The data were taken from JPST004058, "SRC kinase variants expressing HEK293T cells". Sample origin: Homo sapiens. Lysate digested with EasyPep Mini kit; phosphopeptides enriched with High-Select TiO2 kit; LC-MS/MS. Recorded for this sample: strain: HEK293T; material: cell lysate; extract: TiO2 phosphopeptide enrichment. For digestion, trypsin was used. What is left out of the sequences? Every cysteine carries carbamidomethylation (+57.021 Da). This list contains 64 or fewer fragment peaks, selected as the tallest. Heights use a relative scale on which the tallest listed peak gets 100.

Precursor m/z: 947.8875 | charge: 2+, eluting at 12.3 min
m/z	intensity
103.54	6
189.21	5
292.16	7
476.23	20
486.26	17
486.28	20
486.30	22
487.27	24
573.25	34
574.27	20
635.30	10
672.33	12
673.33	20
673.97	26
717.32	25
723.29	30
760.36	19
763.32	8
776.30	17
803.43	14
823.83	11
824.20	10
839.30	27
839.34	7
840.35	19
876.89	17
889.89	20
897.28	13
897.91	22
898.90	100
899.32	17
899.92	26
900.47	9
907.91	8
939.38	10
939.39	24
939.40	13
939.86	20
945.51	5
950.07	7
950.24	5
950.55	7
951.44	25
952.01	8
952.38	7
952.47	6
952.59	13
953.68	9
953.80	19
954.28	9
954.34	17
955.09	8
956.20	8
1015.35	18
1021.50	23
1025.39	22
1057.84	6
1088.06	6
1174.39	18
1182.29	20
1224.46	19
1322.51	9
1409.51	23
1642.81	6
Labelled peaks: 486.26 -> y4, 672.33 -> y6, 839.34 -> y7, 954.34 -> y8, 1025.39 -> y9, 1322.51 -> y12, 573.25 -> b5, 1409.51 -> b13, 898.90 -> parent-H3PO4 2+, 939.38 -> parent-NH3 2+
Match: KAEEDPEAADS(ph)GEPQNK (0.90)
Modifications: phosphorylation on S11; Chemical formula: C73H116N21O36P; Matched intensity: 24%; Bond coverage: 6 of 16; Protein: Telomeric repeat-binding factor 2-interacting protein 1 (TERF2IP, Q9NYB0); Protein positions: 212-228; Protein's organism: Homo sapiens; Measured neutral mass: 1893.760 Da; Order not shown by the fragments: K1-D5, P6-A8, G12-E13, P14-K17